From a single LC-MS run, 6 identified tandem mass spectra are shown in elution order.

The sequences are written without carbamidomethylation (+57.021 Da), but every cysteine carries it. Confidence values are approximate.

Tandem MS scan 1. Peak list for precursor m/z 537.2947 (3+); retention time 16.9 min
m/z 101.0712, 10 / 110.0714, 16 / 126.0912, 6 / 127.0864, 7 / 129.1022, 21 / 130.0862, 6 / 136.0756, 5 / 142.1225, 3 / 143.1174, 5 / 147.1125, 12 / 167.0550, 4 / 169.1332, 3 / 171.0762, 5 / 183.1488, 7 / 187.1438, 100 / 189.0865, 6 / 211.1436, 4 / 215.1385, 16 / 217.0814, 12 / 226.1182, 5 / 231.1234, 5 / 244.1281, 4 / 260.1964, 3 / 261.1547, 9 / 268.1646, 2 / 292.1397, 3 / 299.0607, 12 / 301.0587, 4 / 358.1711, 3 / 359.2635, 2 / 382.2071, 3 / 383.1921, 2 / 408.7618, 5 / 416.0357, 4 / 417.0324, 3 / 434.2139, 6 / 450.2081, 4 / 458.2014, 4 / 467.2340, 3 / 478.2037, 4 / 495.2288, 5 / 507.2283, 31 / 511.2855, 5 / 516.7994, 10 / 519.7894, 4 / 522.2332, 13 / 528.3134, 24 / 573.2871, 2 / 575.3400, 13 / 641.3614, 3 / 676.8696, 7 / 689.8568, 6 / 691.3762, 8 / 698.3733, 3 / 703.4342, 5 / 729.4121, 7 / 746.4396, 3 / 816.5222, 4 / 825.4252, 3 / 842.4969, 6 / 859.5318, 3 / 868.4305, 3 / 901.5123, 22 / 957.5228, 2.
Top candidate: TLADK(+42.01)HPLYPGLNK picked at isotope +1
How sure: 0.90
Bond coverage: 7 of 13
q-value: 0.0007
Protein match: Serine hydroxymethyltransferase (glyA, O86565)
Protein's organism: Streptomyces coelicolor
Annotation:
m/z 101.0712, 10 [none] / 110.0714, 16 [Imm-H] / 126.0912, 6 [Imm-K(ac)-NH3] / 127.0864, 7 [none] / 129.1022, 21 [y(1)-H2O] / 130.0862, 6 [y(1)-NH3] / 136.0756, 5 [Imm-Y] / 142.1225, 3 [none] / 143.1174, 5 [Imm-K(ac)] / 147.1125, 12 [y(1)] / 167.0550, 4 [none] / 169.1332, 3 [none] / 171.0762, 5 [none] / 183.1488, 7 [PL-CO internal] / 187.1438, 100 [a(2)] / 189.0865, 6 [none] / 211.1436, 4 [PL internal] / 215.1385, 16 [b(2)] / 217.0814, 12 [none] / 226.1182, 5 [none] / 231.1234, 5 [none] / 244.1281, 4 [y(2)-NH3] / 260.1964, 3 [none] / 261.1547, 9 [y(2)] / 268.1646, 2 [b(3)-H2O] / 292.1397, 3 [none] / 299.0607, 12 [none] / 301.0587, 4 [none] / 358.1711, 3 [none] / 359.2635, 2 [none] / 382.2071, 3 [PGLN internal] / 383.1921, 2 [b(4)-H2O] / 408.7618, 5 [none] / 416.0357, 4 [none] / 417.0324, 3 [none] / 434.2139, 6 [none] / 450.2081, 4 [none] / 458.2014, 4 [none] / 467.2340, 3 [none] / 478.2037, 4 [none] / 495.2288, 5 [none] / 507.2283, 31 [none] / 511.2855, 5 [y(5)-NH3] / 516.7994, 10 [none] / 519.7894, 4 [y(9)²⁺] / 522.2332, 13 [none] / 528.3134, 24 [y(5)] / 573.2871, 2 [none] / 575.3400, 13 [none] / 641.3614, 3 [PLYPGL internal] / 676.8696, 7 [none] / 689.8568, 6 [none] / 691.3762, 8 [y(6)] / 698.3733, 3 [none] / 703.4342, 5 [none] / 729.4121, 7 [none] / 746.4396, 3 [none] / 816.5222, 4 [none] / 825.4252, 3 [none] / 842.4969, 6 [none] / 859.5318, 3 [none] / 868.4305, 3 [none] / 901.5123, 22 [y(8)] / 957.5228, 2 [none].

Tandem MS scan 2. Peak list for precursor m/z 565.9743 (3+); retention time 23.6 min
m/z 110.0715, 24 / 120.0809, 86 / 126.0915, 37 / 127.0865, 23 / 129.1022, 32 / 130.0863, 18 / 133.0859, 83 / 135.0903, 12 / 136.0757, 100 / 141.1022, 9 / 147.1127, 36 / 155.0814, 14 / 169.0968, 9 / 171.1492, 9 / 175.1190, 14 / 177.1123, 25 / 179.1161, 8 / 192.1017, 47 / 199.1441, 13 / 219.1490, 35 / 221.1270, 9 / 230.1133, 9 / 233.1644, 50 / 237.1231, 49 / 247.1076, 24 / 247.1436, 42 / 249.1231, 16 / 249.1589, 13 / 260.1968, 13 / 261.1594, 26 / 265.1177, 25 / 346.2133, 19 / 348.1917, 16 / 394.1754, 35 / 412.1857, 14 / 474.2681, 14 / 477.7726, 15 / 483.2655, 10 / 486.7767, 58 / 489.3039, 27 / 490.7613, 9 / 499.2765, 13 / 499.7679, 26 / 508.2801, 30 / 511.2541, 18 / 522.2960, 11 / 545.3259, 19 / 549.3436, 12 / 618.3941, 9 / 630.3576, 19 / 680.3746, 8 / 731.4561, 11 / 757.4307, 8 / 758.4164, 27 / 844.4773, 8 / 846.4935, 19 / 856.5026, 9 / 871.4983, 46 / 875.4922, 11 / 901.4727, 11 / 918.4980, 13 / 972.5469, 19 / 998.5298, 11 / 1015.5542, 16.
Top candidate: YTFVVAPGSNK(+43.01)TQIK
How sure: 0.90
Bond coverage: 8 of 14
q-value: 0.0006
Protein match: Large ribosomal subunit protein uL23 (rplW, Q9L0D8)
Protein's organism: Streptomyces coelicolor
Annotation:
m/z 110.0715, 24 [none] / 120.0809, 86 [Imm-F] / 126.0915, 37 [none] / 127.0865, 23 [PG-CO internal] / 129.1022, 32 [y(1)-H2O] / 130.0863, 18 [y(1)-NH3] / 133.0859, 83 [none] / 135.0903, 12 [none] / 136.0757, 100 [Imm-Y] / 141.1022, 9 [AP-CO internal] / 147.1127, 36 [y(1)] / 155.0814, 14 [PG internal] / 169.0968, 9 [AP internal] / 171.1492, 9 [VV-CO internal] / 175.1190, 14 [none] / 177.1123, 25 [none] / 179.1161, 8 [none] / 192.1017, 47 [none] / 199.1441, 13 [VV internal] / 219.1490, 35 [FV-CO internal] / 221.1270, 9 [TF-CO internal] / 230.1133, 9 [TQ internal] / 233.1644, 50 [none] / 237.1231, 49 [a(2)] / 247.1076, 24 [b(2)-H2O] / 247.1436, 42 [FV internal] / 249.1231, 16 [TF internal] / 249.1589, 13 [none] / 260.1968, 13 [y(2)] / 261.1594, 26 [none] / 265.1177, 25 [b(2)] / 346.2133, 19 [FVV internal] / 348.1917, 16 [TFV internal] / 394.1754, 35 [b(3)-H2O] / 412.1857, 14 [b(3)] / 474.2681, 14 [none] / 477.7726, 15 [none] / 483.2655, 10 [none] / 486.7767, 58 [none] / 489.3039, 27 [y(4)] / 490.7613, 9 [none] / 499.2765, 13 [y(9)-H2O²⁺] / 499.7679, 26 [y(9)-NH3²⁺] / 508.2801, 30 [y(9)²⁺] / 511.2541, 18 [b(4)] / 522.2960, 11 [none] / 545.3259, 19 [none] / 549.3436, 12 [none] / 618.3941, 9 [none] / 630.3576, 19 [none] / 680.3746, 8 [none] / 731.4561, 11 [none] / 757.4307, 8 [none] / 758.4164, 27 [y(14)-NH3²⁺] / 844.4773, 8 [none] / 846.4935, 19 [none] / 856.5026, 9 [none] / 871.4983, 46 [none] / 875.4922, 11 [none] / 901.4727, 11 [y(8)-NH3] / 918.4980, 13 [y(8)] / 972.5469, 19 [none] / 998.5298, 11 [y(9)-NH3] / 1015.5542, 16 [y(9)].

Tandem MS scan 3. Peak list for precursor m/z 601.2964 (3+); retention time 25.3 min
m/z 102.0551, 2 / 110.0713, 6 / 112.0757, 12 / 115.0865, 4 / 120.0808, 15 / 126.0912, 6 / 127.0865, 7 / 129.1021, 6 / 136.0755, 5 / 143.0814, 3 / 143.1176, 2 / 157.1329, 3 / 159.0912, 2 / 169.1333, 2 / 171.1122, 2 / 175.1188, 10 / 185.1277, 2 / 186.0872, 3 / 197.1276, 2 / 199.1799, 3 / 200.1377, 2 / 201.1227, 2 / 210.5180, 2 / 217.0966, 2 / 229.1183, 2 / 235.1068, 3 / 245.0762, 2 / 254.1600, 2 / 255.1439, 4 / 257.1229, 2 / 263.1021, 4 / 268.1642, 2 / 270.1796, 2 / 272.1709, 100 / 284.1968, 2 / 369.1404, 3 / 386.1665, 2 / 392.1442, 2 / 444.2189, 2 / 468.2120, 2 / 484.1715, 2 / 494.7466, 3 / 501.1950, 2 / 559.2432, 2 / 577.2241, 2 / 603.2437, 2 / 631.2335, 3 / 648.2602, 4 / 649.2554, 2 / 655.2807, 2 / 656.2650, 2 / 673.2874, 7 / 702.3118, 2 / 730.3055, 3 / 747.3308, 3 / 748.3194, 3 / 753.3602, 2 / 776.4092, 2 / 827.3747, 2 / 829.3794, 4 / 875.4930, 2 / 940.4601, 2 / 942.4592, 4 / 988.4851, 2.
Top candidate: FDENAAVILK(+27.99)NDGDPR
How sure: 0.90
Bond coverage: 12 of 15
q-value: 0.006
Protein match: Large ribosomal subunit protein uL14 (rplN, Q9L0D0)
Protein's organism: Streptomyces coelicolor
Annotation:
m/z 102.0551, 2 [Imm-E] / 110.0713, 6 [none] / 112.0757, 12 [none] / 115.0865, 4 [AA-CO internal] / 120.0808, 15 [Imm-F] / 126.0912, 6 [none] / 127.0865, 7 [none] / 129.1021, 6 [none] / 136.0755, 5 [none] / 143.0814, 3 [AA internal] / 143.1176, 2 [AV-CO internal] / 157.1329, 3 [none] / 159.0912, 2 [none] / 169.1333, 2 [none] / 171.1122, 2 [AV internal] / 175.1188, 10 [y(1)] / 185.1277, 2 [none] / 186.0872, 3 [NA internal] / 197.1276, 2 [none] / 199.1799, 3 [none] / 200.1377, 2 [none] / 201.1227, 2 [none] / 210.5180, 2 [none] / 217.0966, 2 [none] / 229.1183, 2 [none] / 235.1068, 3 [a(2)] / 245.0762, 2 [DE internal] / 254.1600, 2 [y(2)-H2O] / 255.1439, 4 [y(2)-NH3] / 257.1229, 2 [NAA internal] / 263.1021, 4 [b(2)] / 268.1642, 2 [none] / 270.1796, 2 [LK(+27.99) internal] / 272.1709, 100 [y(2)] / 284.1968, 2 [AVI internal] / 369.1404, 3 [none] / 386.1665, 2 [K(+27.99)ND internal] / 392.1442, 2 [b(3)] / 444.2189, 2 [y(4)] / 468.2120, 2 [none] / 484.1715, 2 [none] / 494.7466, 3 [none] / 501.1950, 2 [none] / 559.2432, 2 [y(5)] / 577.2241, 2 [b(5)] / 603.2437, 2 [none] / 631.2335, 3 [b(6)-NH3] / 648.2602, 4 [b(6)] / 649.2554, 2 [none] / 655.2807, 2 [y(6)-H2O] / 656.2650, 2 [y(6)-NH3] / 673.2874, 7 [y(6)] / 702.3118, 2 [none] / 730.3055, 3 [b(7)-NH3] / 747.3308, 3 [b(7)] / 748.3194, 3 [none] / 753.3602, 2 [none] / 776.4092, 2 [none] / 827.3747, 2 [none] / 829.3794, 4 [y(7)] / 875.4930, 2 [none] / 940.4601, 2 [none] / 942.4592, 4 [y(8)] / 988.4851, 2 [none].

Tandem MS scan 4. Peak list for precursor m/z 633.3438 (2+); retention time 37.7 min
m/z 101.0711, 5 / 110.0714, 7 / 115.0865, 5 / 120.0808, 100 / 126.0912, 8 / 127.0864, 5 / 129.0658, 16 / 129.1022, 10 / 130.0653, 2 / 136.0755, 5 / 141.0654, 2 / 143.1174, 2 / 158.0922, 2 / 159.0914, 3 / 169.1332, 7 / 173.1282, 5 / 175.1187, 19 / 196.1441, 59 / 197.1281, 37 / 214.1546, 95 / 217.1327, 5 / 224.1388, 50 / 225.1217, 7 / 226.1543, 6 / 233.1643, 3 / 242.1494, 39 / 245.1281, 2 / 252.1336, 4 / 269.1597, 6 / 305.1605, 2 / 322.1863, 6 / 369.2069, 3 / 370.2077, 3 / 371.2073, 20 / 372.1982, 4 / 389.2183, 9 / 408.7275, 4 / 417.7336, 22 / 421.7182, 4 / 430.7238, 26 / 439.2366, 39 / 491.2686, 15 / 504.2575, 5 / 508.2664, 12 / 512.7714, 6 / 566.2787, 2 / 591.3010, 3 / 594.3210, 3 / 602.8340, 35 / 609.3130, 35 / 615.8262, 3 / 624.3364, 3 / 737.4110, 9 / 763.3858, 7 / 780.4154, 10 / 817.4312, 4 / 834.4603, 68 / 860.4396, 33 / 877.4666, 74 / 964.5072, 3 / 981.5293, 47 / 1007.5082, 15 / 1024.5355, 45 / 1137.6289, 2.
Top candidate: QIFPK(+43.01)TWFR
How sure: 0.90
Bond coverage: 8 of 8
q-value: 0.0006
Protein match: GmrSD restriction endonucleases N-terminal domain-containing protein (SCO6638, O86684)
Protein's organism: Streptomyces coelicolor
Annotation:
m/z 101.0711, 5 [a(1)] / 110.0714, 7 [none] / 115.0865, 5 [none] / 120.0808, 100 [Imm-F] / 126.0912, 8 [none] / 127.0864, 5 [none] / 129.0658, 16 [none] / 129.1022, 10 [none] / 130.0653, 2 [none] / 136.0755, 5 [none] / 141.0654, 2 [none] / 143.1174, 2 [none] / 158.0922, 2 [y(1)-NH3] / 159.0914, 3 [Imm-W] / 169.1332, 7 [none] / 173.1282, 5 [none] / 175.1187, 19 [y(1)] / 196.1441, 59 [none] / 197.1281, 37 [none] / 214.1546, 95 [a(2)] / 217.1327, 5 [FP-CO internal] / 224.1388, 50 [b(2)-H2O] / 225.1217, 7 [b(2)-NH3] / 226.1543, 6 [none] / 233.1643, 3 [none] / 242.1494, 39 [b(2)] / 245.1281, 2 [FP internal] / 252.1336, 4 [none] / 269.1597, 6 [PK(+43.01) internal] / 305.1605, 2 [y(4)²⁺] / 322.1863, 6 [y(2)] / 369.2069, 3 [none] / 370.2077, 3 [PK(+43.01)T internal] / 371.2073, 20 [b(3)-H2O] / 372.1982, 4 [none] / 389.2183, 9 [b(3)] / 408.7275, 4 [none] / 417.7336, 22 [none] / 421.7182, 4 [none] / 430.7238, 26 [y(6)-NH3²⁺] / 439.2366, 39 [y(6)²⁺] / 491.2686, 15 [none] / 504.2575, 5 [y(7)-NH3²⁺] / 508.2664, 12 [y(3)] / 512.7714, 6 [y(7)²⁺] / 566.2787, 2 [none] / 591.3010, 3 [y(4)-H2O] / 594.3210, 3 [none] / 602.8340, 35 [none] / 609.3130, 35 [y(4)] / 615.8262, 3 [none] / 624.3364, 3 [prec-H2O²⁺] / 737.4110, 9 [none] / 763.3858, 7 [y(5)-NH3] / 780.4154, 10 [y(5)] / 817.4312, 4 [none] / 834.4603, 68 [none] / 860.4396, 33 [y(6)-NH3] / 877.4666, 74 [y(6)] / 964.5072, 3 [none] / 981.5293, 47 [none] / 1007.5082, 15 [y(7)-NH3] / 1024.5355, 45 [y(7)] / 1137.6289, 2 [y(8)].

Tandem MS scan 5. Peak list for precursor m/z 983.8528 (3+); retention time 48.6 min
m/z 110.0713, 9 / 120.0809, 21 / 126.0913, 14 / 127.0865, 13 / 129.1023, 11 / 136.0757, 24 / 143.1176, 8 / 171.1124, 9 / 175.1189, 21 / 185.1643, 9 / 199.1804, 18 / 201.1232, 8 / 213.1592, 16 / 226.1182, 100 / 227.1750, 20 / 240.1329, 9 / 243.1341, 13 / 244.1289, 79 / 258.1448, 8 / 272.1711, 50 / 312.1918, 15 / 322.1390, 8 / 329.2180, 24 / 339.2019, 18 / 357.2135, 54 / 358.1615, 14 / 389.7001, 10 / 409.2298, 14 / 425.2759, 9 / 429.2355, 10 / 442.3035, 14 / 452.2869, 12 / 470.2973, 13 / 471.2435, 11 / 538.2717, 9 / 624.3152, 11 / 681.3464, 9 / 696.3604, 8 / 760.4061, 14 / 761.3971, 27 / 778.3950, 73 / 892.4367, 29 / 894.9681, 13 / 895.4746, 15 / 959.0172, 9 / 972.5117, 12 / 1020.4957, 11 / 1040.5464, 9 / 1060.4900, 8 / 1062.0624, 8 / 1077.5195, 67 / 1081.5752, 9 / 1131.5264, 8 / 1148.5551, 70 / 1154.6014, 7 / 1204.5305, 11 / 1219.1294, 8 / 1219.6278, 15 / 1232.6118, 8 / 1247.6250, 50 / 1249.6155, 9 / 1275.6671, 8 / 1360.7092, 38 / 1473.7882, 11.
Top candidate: GSVLLEDLYK(+42.01)SDLIIVAGQNPGTNHPR picked at isotope +1
How sure: 0.99
Bond coverage: 17 of 26
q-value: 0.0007
Protein match: Formate dehydrogenase (SCO2004, Q9S2J9)
Protein's organism: Streptomyces coelicolor
Annotation:
m/z 110.0713, 9 [Imm-H] / 120.0809, 21 [none] / 126.0913, 14 [Imm-K(ac)-NH3] / 127.0865, 13 [none] / 129.1023, 11 [none] / 136.0757, 24 [Imm-Y] / 143.1176, 8 [Imm-K(ac)] / 171.1124, 9 [VA internal] / 175.1189, 21 [y(1)] / 185.1643, 9 [VL-CO internal] / 199.1804, 18 [LL-CO internal] / 201.1232, 8 [none] / 213.1592, 16 [VL internal] / 226.1182, 100 [b(3)-H2O] / 227.1750, 20 [LL internal] / 240.1329, 9 [K(+42.01)S-H2O internal] / 243.1341, 13 [LE internal] / 244.1289, 79 [b(3)] / 258.1448, 8 [K(+42.01)S internal] / 272.1711, 50 [y(2)] / 312.1918, 15 [none] / 322.1390, 8 [none] / 329.2180, 24 [a(4)] / 339.2019, 18 [b(4)-H2O] / 357.2135, 54 [b(4)] / 358.1615, 14 [LED internal] / 389.7001, 10 [y(7)²⁺] / 409.2298, 14 [y(3)] / 425.2759, 9 [none] / 429.2355, 10 [SDLI internal] / 442.3035, 14 [a(5)] / 452.2869, 12 [b(5)-H2O] / 470.2973, 13 [b(5)] / 471.2435, 11 [LLED internal] / 538.2717, 9 [none] / 624.3152, 11 [y(5)] / 681.3464, 9 [y(6)] / 696.3604, 8 [b(7)-H2O] / 760.4061, 14 [none] / 761.3971, 27 [none] / 778.3950, 73 [y(7)] / 892.4367, 29 [y(8)] / 894.9681, 13 [y(17)²⁺] / 895.4746, 15 [y(17)²⁺ M+1] / 959.0172, 9 [none] / 972.5117, 12 [b(9)-H2O] / 1020.4957, 11 [y(9)] / 1040.5464, 9 [none] / 1060.4900, 8 [y(10)-NH3] / 1062.0624, 8 [none] / 1077.5195, 67 [y(10)] / 1081.5752, 9 [none] / 1131.5264, 8 [y(11)-NH3] / 1148.5551, 70 [y(11)] / 1154.6014, 7 [b(22)-NH3²⁺] / 1204.5305, 11 [none] / 1219.1294, 8 [none] / 1219.6278, 15 [none] / 1232.6118, 8 [none] / 1247.6250, 50 [y(12)] / 1249.6155, 9 [none] / 1275.6671, 8 [none] / 1360.7092, 38 [y(13)] / 1473.7882, 11 [y(14)].

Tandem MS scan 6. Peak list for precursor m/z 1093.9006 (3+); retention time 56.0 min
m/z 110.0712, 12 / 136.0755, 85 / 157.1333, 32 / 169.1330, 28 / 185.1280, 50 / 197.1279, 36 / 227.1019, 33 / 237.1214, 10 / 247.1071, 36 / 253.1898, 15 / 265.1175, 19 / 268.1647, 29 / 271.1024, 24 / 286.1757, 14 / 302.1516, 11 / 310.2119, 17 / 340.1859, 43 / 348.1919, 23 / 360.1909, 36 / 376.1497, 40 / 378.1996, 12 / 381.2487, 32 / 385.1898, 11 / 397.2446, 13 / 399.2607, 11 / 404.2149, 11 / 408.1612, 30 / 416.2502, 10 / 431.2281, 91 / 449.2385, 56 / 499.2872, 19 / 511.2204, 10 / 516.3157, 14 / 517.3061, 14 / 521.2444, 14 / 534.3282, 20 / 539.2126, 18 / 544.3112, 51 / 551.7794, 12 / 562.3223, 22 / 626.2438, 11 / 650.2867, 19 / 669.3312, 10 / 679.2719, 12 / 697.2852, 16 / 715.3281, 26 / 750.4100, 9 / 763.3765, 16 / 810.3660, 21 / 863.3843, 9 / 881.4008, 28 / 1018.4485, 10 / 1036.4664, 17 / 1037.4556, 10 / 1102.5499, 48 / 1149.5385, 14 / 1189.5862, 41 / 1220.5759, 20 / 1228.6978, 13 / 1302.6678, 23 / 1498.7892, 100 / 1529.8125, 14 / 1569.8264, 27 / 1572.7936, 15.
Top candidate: ALYTLPELPYDYSALAPVISPEIIELHHD
How sure: 0.99
Bond coverage: 14 of 28
Protein match: Superoxide dismutase (sodF2, Q7AKR0)
Protein's organism: Streptomyces coelicolor
Annotation:
m/z 110.0712, 12 [Imm-H] / 136.0755, 85 [Imm-Y] / 157.1333, 32 [a(2)] / 169.1330, 28 [PV-CO internal] / 185.1280, 50 [b(2)] / 197.1279, 36 [PV internal] / 227.1019, 33 [PE internal] / 237.1214, 10 [YT-CO internal] / 247.1071, 36 [YT-H2O internal] / 253.1898, 15 [none] / 265.1175, 19 [YT internal] / 268.1647, 29 [APV internal] / 271.1024, 24 [y(2)] / 286.1757, 14 [none] / 302.1516, 11 [none] / 310.2119, 17 [PVI internal] / 340.1859, 43 [LPE internal] / 348.1919, 23 [b(3)] / 360.1909, 36 [LYT-H2O internal] / 376.1497, 40 [PYD internal] / 378.1996, 12 [LYT internal] / 381.2487, 32 [LAPV internal] / 385.1898, 11 [none] / 397.2446, 13 [PVIS internal] / 399.2607, 11 [none] / 404.2149, 11 [none] / 408.1612, 30 [y(3)] / 416.2502, 10 [none] / 431.2281, 91 [b(4)-H2O] / 449.2385, 56 [b(4)] / 499.2872, 19 [none] / 511.2204, 10 [none] / 516.3157, 14 [none] / 517.3061, 14 [none] / 521.2444, 14 [y(4)] / 534.3282, 20 [a(5)] / 539.2126, 18 [PYDY internal] / 544.3112, 51 [b(5)-H2O] / 551.7794, 12 [y(9)²⁺] / 562.3223, 22 [b(5)] / 626.2438, 11 [PYDYS internal] / 650.2867, 19 [y(5)] / 669.3312, 10 [none] / 679.2719, 12 [none] / 697.2852, 16 [PYDYSA internal] / 715.3281, 26 [PELPYD internal] / 750.4100, 9 [none] / 763.3765, 16 [y(6)] / 810.3660, 21 [none] / 863.3843, 9 [none] / 881.4008, 28 [none] / 1018.4485, 10 [none] / 1036.4664, 17 [none] / 1037.4556, 10 [none] / 1102.5499, 48 [y(9)] / 1149.5385, 14 [none] / 1189.5862, 41 [y(10)] / 1220.5759, 20 [none] / 1228.6978, 13 [none] / 1302.6678, 23 [y(11)] / 1498.7892, 100 [y(13)] / 1529.8125, 14 [none] / 1569.8264, 27 [y(14)] / 1572.7936, 15 [none].

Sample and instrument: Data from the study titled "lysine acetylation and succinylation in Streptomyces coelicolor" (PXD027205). Taxon: Streptomyces coelicolor. Conditions of this sample: strain: M145; material: mycelium cells; medium: TSB with 50 mM glucose; time: log phase, 2 days. The digestion used trypsin. Data were collected with HCD fragmentation on Q Exactive HF-X.